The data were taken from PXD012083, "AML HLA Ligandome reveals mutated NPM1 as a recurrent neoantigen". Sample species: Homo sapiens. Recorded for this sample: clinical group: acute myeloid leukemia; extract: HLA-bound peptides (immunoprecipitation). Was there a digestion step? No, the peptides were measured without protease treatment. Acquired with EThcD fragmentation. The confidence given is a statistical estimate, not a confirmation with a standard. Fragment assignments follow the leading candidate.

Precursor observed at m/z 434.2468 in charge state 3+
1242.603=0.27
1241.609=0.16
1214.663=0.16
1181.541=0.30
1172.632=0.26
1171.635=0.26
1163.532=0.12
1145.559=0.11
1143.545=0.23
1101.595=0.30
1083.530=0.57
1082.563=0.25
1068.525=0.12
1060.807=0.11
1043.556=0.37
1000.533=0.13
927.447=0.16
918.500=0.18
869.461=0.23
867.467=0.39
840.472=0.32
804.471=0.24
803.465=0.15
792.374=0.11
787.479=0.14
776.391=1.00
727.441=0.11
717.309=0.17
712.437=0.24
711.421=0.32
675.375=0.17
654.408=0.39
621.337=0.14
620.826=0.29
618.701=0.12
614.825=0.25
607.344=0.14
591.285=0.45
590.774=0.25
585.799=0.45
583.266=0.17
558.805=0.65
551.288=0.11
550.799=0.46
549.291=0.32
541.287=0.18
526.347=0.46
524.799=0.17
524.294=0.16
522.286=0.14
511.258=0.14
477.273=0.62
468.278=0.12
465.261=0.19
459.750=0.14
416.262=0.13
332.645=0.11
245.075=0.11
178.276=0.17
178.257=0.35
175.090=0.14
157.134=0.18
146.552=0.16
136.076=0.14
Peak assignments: 776.391 c7, 558.805 y10++, 477.273 y9++, 550.799 z10++, 526.347 z5, 654.408 z6, 1043.556 c10, 840.472 z8, 711.421 z7, 1101.595 z10+H, 1172.632 c11 iso1, 1171.635 c11, 712.437 z7+H, 157.134 a2, 927.447 b9, 607.344 z11++, 136.076 imm. Y, 468.278 y9-H2O++, 727.441 y7
Proposed sequence: ALYPEGQAPVKK
Estimated confidence: very high
Explained intensity: 41%
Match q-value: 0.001
From protein: Transgelin-2 (TAGLN2, P37802)
Taxon: Homo sapiens